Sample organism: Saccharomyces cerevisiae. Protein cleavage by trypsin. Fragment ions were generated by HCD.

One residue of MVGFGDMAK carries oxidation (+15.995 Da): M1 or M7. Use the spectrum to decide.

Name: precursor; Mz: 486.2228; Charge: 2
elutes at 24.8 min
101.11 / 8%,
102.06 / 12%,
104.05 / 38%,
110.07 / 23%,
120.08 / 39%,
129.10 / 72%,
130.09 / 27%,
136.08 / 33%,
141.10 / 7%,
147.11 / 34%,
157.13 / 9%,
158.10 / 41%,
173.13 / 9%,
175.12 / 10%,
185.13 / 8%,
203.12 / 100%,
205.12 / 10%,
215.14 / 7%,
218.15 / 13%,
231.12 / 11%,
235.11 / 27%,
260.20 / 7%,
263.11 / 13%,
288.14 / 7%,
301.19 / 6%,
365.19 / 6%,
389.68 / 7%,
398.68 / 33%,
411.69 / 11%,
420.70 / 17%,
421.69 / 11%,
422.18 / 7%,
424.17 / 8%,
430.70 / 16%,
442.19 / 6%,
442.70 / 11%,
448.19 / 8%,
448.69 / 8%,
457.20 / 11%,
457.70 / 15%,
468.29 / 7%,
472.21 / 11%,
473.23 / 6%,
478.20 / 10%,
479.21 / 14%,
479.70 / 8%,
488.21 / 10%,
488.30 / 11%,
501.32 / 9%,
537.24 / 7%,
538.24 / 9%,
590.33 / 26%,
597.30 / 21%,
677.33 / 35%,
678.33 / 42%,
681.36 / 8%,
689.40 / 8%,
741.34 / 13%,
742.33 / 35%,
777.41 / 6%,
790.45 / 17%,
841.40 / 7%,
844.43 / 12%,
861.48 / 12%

Ion evidence (b2 at 231.12, y8++ at 420.70 and y7 at 741.34) fits M7, not M1. The modification resides on M7; written in full, MVGFGDM(+15.99)AK.

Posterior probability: 0.99
Explained peaks: 101.11 = imm K, 104.05 = imm M, 120.08 = imm F, 129.10 = y1-H2O, 130.09 = y1-NH3, 147.11 = y1, 203.12 = a2, 218.15 = y2, 231.12 = b2, 288.14 = b3, 301.19 = y3-CH4SO, 365.19 = y3, 411.69 = y8-H2O++, 420.70 = y8++, 537.24 = y5, 677.33 = y7-CH4SO, 741.34 = y7